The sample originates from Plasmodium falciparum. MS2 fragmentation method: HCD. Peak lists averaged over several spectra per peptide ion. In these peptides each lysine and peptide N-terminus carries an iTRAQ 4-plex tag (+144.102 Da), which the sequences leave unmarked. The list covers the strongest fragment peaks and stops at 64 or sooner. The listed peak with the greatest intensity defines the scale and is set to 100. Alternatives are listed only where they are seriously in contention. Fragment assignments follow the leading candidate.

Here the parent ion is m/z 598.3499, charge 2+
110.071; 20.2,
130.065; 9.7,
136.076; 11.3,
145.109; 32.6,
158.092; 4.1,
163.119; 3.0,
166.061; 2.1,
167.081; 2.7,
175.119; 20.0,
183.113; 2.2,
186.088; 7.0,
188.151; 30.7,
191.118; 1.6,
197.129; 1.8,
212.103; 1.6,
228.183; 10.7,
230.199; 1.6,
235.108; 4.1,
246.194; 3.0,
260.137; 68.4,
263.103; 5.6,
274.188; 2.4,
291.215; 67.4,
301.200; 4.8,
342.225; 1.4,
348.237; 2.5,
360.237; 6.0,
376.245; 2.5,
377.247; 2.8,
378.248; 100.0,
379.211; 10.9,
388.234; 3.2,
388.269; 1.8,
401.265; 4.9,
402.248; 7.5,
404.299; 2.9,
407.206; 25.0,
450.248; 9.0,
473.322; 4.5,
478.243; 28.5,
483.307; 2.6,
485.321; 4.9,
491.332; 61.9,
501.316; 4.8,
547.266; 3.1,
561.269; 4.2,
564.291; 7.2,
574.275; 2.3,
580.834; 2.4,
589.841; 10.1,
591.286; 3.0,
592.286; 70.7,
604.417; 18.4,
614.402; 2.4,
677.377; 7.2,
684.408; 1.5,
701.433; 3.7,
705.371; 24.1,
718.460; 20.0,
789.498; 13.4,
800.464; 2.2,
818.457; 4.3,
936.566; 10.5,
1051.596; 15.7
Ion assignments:
mz,ion
291.215,y1 +K
378.248,y2 +S
491.332,y3 +I
604.417,y4 +I
718.460,y5 +N
789.498,y6 +A
936.566,y7 +F
260.137,b1 +D
407.206,b2 +F
478.243,b3 +A
592.286,b4 +N
705.371,b5 +I
818.457,b6 +I
274.188,y1-NH3
360.237,y2-H2O
473.322,y3-H2O
701.433,y5-NH3
574.275,b4-H2O
379.211,a2
450.248,a3
564.291,a4
677.377,a5
589.841,precursor-NH3++
158.092,int(AN-CO)
186.088,int(AN)
145.109,whole tag
Leading candidate: DFANIISK
How sure: 99%
Mods: only the fixed ones; Matched intensity: 74%; Bond coverage: 7 of 7; Order not fixed by the main ion series: none